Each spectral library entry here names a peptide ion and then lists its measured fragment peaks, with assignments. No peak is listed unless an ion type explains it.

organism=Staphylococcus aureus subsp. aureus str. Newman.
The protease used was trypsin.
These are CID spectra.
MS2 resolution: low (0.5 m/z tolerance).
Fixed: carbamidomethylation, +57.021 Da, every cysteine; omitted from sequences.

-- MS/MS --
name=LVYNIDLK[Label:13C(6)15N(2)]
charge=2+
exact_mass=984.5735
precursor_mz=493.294
peak_mz	rel_int	ion
185.1	16	a(2)
213.2	14	b(2)
268.2	5	y(2)
383.3	3	y(3)
484.2	17	precursor-H2O++
610.5	8	y(5)
718.4	6	b(6)
773.6	100	y(6)
774.7	1	y(6) isotope
831.6	3	b(7)
872.7	7	y(7)
Conf.: 0.99